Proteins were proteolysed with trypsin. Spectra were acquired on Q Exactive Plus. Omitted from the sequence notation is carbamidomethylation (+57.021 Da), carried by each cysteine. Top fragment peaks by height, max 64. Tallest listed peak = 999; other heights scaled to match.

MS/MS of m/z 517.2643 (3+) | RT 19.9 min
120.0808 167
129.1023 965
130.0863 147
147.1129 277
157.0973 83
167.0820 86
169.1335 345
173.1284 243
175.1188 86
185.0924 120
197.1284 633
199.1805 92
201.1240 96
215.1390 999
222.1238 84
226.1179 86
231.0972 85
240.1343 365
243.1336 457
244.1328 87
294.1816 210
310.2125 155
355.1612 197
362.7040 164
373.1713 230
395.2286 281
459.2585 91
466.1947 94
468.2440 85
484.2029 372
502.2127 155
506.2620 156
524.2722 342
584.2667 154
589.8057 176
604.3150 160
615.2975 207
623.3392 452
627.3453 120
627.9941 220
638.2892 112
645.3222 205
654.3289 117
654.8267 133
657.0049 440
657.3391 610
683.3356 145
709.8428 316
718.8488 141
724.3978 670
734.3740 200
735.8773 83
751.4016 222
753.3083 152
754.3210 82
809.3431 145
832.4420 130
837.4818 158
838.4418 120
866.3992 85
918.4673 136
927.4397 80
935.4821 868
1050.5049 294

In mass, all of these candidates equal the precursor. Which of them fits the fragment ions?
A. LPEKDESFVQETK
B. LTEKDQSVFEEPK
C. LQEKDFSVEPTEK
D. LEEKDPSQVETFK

Choice D, LEEKDPSQVETFK. Matched b and y ions stand at 4 for A, 3 for B, 3 for C and 15 for D.

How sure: firm, 99%
Labelled peaks: [(147.11, "y(1)"), (294.18, "y(2)"), (395.23, "y(3)"), (524.27, "y(4)"), (623.34, "y(5)"), (751.40, "y(6)"), (935.48, "y(8)"), (468.24, "y(8)++"), (1050.50, "y(9)"), (589.81, "y(10)++"), (654.33, "y(11)++"), (718.85, "y(12)++"), (243.13, "b(2)"), (615.30, "b(5)"), (927.44, "b(8)"), (129.10, "y(1)-H2O"), (130.09, "y(1)-NH3"), (506.26, "y(4)-H2O"), (734.37, "y(6)-NH3"), (645.32, "y(11)-H2O++"), (709.84, "y(12)-H2O++"), (215.14, "a(2)"), (157.10, "PS-CO internal"), (167.08, "PS-H2O internal"), (185.09, "PS internal"), (231.10, "ET internal"), (355.16, "EKD-H2O internal"), (373.17, "EKD internal"), (502.21, "EEKD internal"), (120.08, "imm(F)"), (654.83, "y(11)++ 13C")]